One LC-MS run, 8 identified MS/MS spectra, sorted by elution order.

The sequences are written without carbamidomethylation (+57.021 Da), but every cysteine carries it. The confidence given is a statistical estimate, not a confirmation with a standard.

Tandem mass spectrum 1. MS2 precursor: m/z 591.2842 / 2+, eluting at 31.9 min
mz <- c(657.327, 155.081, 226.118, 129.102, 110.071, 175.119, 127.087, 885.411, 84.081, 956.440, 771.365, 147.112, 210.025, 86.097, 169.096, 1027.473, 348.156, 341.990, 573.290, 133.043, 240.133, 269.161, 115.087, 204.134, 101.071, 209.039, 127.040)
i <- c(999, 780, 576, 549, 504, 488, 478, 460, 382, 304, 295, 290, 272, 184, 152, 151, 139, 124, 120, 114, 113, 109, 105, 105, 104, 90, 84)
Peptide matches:
1. GPAANNPQQER	confident, 99%
Modified residues: none
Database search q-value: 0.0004
Peak identities:
Q immonium: 101.071
a2: 127.087
b2: 155.081
PA internal: 169.096
y1: 175.119
b3: 226.118
PAA internal: 240.133
y5: 657.327
y6: 771.365
y7: 885.411
y8: 956.440
y9: 1027.473

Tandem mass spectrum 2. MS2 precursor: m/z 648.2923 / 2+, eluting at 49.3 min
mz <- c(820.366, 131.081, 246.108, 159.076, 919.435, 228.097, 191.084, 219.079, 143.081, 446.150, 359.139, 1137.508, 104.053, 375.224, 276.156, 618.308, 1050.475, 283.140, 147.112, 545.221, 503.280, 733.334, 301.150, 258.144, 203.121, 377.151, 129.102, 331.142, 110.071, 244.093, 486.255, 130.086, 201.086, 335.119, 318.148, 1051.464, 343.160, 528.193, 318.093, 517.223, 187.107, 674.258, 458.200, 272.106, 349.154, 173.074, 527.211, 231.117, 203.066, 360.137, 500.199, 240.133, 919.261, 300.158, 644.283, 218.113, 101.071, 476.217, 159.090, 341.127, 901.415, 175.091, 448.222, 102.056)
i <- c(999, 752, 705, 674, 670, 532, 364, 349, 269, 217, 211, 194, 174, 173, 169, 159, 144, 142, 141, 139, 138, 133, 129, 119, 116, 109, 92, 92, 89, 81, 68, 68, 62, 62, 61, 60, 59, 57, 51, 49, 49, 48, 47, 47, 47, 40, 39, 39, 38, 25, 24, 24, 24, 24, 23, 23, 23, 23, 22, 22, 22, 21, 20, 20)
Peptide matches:
1. SASMVSDDQVEK	confident, 99%
Modified residues: none
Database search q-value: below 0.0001
Peak identities:
Q immonium: 101.071
E immonium: 102.056
M immonium: 104.053
y1-H2O: 129.102
y1-NH3: 130.086
a2: 131.081
y1: 147.112
b2: 159.076
VS internal: 187.107
SM-CO internal: 191.084
SD internal: 203.066
MV-CO internal: 203.121
a3: 218.113
SM internal: 219.079
b3-H2O: 228.097
MV internal: 231.117
DQ internal: 244.093
b3: 246.108
y2-H2O: 258.144
y2: 276.156
SDD internal: 318.093
SMV internal: 318.148
DQV internal: 343.160
a4: 349.154
b4-H2O: 359.139
y3: 375.224
b4: 377.151
SDDQ internal: 446.150
a5: 448.222
b5: 476.217
y4-NH3: 486.255
y4: 503.280
y9-NH3(2+): 517.223
y5: 618.308
y6: 733.334
y7: 820.366
y8: 919.435
y9: 1050.475
y10: 1137.508

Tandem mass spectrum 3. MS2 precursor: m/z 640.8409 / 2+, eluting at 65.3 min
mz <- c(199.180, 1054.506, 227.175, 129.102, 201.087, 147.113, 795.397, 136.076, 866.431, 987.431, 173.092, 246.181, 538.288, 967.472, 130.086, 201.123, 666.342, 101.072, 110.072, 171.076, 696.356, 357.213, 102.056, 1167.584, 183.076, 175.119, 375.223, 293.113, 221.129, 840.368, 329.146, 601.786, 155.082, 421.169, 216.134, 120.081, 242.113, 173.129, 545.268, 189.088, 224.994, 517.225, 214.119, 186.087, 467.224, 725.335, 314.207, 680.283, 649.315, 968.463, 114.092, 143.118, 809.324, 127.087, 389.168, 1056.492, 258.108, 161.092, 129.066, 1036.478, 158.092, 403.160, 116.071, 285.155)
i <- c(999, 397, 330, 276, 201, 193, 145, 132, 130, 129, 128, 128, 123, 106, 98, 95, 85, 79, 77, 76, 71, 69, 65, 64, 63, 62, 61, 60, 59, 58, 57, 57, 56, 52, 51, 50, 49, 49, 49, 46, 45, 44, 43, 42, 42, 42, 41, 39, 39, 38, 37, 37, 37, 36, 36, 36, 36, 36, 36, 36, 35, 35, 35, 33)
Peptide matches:
1. ILSTAEQYEVK	confident, 99%
Modified residues: none
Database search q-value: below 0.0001
Protein's organism: Glycine max
Peak identities:
Q immonium: 101.072
E immonium: 102.056
y1-H2O: 129.102
y1-NH3: 130.086
Y immonium: 136.076
y1: 147.113
TA-H2O internal: 155.082
ST-CO internal: 161.092
ST-H2O internal: 171.076
TA internal: 173.092
LS-CO internal: 173.129
AE-H2O internal: 183.076
ST internal: 189.088
a2: 199.180
AE internal: 201.087
LS internal: 201.123
b2: 227.175
y2: 246.181
EQ internal: 258.108
YE internal: 293.113
b3: 314.207
AEQ internal: 329.146
y3-H2O: 357.213
y3: 375.223
STAE internal: 389.168
EQY-H2O internal: 403.160
EQY internal: 421.169
y4: 538.288
y5-NH3: 649.315
y5: 666.342
y7: 866.431
y8: 967.472
y9: 1054.506
y10: 1167.584

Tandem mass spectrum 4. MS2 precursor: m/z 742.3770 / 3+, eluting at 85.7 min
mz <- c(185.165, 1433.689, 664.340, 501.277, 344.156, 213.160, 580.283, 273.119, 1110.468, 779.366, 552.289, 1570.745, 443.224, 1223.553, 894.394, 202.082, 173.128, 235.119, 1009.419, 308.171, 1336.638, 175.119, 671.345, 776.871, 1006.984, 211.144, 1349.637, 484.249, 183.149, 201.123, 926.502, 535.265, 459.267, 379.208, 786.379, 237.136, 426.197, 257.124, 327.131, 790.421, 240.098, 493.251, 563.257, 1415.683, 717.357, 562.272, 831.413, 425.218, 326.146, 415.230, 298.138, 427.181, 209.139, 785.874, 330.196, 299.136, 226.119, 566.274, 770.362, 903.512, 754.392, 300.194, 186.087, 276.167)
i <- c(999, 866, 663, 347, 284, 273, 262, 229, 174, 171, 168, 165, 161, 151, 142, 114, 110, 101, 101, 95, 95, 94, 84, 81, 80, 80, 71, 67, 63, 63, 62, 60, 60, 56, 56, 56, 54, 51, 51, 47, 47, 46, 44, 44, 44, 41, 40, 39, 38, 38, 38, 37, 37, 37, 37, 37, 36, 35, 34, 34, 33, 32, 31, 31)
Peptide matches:
1. LVSNAAVHPLLTDDDYPQTR	confident, 99%
Modified residues: none
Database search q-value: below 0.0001
Protein's organism: Glycine max
Peak identities:
y1: 175.119
PL-CO internal: 183.149
a2: 185.165
NA internal: 186.087
SN internal: 202.082
VH-CO internal: 209.139
PL internal: 211.144
b2: 213.160
PQ internal: 226.119
HP internal: 235.119
VH internal: 237.136
NAA internal: 257.124
SNA internal: 273.119
y2: 276.167
b3: 300.194
AVH internal: 308.171
SNAA internal: 344.156
AAVH internal: 379.208
y4-NH3: 484.249
y4: 501.277
y5: 664.340
y13-H2O(2+): 776.871
y6: 779.366
y13(2+): 785.874
y13(2+) M+1: 786.379
y7: 894.394
y18(2+): 1006.984
y8: 1009.419
y9: 1110.468
y10: 1223.553
y11: 1336.638
y12-H2O: 1415.683
y12: 1433.689
y13: 1570.745

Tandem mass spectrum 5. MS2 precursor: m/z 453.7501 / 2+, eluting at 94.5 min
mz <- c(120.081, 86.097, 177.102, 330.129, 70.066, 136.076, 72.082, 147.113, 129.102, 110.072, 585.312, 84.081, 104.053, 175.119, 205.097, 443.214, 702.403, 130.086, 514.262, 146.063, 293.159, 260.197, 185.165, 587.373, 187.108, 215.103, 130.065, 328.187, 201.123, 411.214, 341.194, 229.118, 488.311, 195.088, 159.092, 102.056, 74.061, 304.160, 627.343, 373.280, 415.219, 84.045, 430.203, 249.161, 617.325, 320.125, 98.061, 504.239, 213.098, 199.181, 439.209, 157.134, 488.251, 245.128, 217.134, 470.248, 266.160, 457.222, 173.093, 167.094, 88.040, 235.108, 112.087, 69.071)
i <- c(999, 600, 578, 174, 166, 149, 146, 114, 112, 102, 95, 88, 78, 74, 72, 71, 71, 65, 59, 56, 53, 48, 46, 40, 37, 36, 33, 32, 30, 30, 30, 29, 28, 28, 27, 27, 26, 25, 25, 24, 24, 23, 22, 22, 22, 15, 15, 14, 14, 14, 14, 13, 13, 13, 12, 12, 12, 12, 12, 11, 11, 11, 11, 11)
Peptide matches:
1. GFDVDLIK	confident, 99%
Modified residues: none
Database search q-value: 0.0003
Peak identities:
V immonium: 72.082
K-NH3 immonium: 84.081
L/I immonium: 86.097
D immonium: 88.040
F immonium: 120.081
y1-H2O: 129.102
y1-NH3: 130.086
y1: 147.113
a2: 177.102
DV-CO internal: 187.108
DL-CO internal: 201.123
b2: 205.097
DV internal: 215.103
DL internal: 229.118
y2: 260.197
b3: 320.125
VDL internal: 328.187
DVD internal: 330.129
y3: 373.280
DVDL internal: 443.214
y4: 488.311
y5: 587.373
y6: 702.403

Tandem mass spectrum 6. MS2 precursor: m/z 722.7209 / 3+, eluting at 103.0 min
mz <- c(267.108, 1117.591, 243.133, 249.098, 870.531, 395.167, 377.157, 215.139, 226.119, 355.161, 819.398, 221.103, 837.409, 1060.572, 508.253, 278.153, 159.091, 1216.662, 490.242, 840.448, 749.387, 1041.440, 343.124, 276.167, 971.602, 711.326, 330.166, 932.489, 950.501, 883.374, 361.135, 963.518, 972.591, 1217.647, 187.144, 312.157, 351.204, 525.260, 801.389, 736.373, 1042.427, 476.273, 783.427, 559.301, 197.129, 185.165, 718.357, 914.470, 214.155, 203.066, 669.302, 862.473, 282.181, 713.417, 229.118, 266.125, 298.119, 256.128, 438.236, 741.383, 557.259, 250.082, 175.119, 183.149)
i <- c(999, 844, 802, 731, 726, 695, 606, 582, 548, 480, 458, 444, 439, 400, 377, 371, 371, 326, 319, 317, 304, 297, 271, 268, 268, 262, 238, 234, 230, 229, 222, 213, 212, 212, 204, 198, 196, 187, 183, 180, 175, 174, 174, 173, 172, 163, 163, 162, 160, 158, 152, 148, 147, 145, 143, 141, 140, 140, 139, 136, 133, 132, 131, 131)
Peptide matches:
1. EHQIIDTLVGPTLKDEVMK	confident, 99%
Modified residues: none
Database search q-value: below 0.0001
Peak identities:
TL-CO internal: 187.144
TL-H2O internal: 197.129
TL internal: 215.139
ID internal: 229.118
b2-H2O: 249.098
GPT internal: 256.128
HQ internal: 266.125
b2: 267.108
y2: 278.153
IDT-H2O internal: 312.157
IDT internal: 330.166
b3-H2O: 377.157
b3: 395.167
b4-H2O: 490.242
b4: 508.253
y10(2+): 559.301
b6-H2O: 718.357
b6: 736.373
y6: 749.387
b7-H2O: 819.398
b7: 837.409
y7: 862.473
b8-H2O: 932.489
b8: 950.501
y8: 963.518
y9: 1060.572
y10: 1117.591
y11: 1216.662
Apparently also in the isolation window: IEIPQEWQVGTGDGESSGFK, charge 3, m/z 722.01; its peaks: b2 243.133, y3 351.204, y4 438.236, y7 711.326, y9 883.374

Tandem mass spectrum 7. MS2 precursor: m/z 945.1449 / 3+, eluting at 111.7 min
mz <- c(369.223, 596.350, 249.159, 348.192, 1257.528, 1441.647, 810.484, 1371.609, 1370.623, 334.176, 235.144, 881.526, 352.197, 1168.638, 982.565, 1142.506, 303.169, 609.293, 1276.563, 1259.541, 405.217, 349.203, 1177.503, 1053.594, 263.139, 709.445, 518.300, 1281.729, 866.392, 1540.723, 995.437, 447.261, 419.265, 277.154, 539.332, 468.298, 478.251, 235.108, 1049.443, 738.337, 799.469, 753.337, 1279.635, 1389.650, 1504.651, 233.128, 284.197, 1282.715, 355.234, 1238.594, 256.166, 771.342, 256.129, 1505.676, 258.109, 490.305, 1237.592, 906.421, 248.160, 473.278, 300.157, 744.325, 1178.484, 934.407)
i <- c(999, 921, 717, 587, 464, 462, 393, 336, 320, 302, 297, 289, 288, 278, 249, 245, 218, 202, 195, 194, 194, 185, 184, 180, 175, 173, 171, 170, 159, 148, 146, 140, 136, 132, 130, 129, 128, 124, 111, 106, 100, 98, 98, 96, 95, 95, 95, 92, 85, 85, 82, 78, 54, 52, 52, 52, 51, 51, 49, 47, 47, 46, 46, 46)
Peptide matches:
1. YIPSNTFSHYDQVLDATATLGAVPPR	fairly confident, 90%
Modified residues: none
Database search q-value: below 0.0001
Protein's organism: Glycine max
Peak identities:
FS internal: 235.108
a2: 249.159
b2: 277.154
LDA internal: 300.157
y3-NH3: 352.197
y3: 369.223
y4: 468.298
y11-H2O(2+): 518.300
y5: 539.332
y6: 596.350
y7: 709.445
y8: 810.484
y9: 881.526
y10: 982.565
y11: 1053.594
y12: 1168.638
y13: 1281.729

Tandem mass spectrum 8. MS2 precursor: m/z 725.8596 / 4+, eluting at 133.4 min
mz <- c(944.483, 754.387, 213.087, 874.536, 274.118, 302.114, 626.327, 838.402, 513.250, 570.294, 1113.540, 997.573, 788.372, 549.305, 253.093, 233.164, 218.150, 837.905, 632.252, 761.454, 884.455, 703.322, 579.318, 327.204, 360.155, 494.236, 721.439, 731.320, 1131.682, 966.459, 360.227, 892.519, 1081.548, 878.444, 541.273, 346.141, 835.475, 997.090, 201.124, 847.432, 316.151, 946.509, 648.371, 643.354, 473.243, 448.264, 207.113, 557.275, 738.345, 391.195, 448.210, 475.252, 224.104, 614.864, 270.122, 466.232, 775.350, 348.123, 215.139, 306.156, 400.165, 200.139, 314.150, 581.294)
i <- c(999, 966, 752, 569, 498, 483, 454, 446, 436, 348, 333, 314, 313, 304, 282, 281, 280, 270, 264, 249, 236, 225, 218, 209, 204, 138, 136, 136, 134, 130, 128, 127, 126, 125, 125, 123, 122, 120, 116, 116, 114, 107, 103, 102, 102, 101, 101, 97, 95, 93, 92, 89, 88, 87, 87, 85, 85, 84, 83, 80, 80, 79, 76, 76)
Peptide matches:
1. LFHDLQPDFIVTDMFHPWSVDAAAK	confident, 99%
Modified residues: none
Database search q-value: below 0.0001
Peak identities:
y2-H2O: 200.139
y2-NH3: 201.124
y2: 218.150
a2: 233.164
VTD internal: 316.151
TDM internal: 348.123
PDF internal: 360.155
y4: 360.227
FHD internal: 400.165
PDFI internal: 473.243
y5: 475.252
HDLQ internal: 494.236
b4: 513.250
y10(2+): 541.273
b9(2+): 557.275
b5: 626.327
b6: 754.387
y14(2+): 788.372
y15(2+): 837.905
y15(2+) M+1: 838.402
y8: 847.432
y9: 944.483
b8: 966.459
y10: 1081.548
b9: 1113.540

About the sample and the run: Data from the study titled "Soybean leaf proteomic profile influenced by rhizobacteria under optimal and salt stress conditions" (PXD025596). The sample analysed here came from Glycine max. Sample details: material: leaf; setting: growth chamber, vermiculite; time: 28 days after planting. The peptides come from proteins digested with trypsin. Spectra from Q Exactive HF.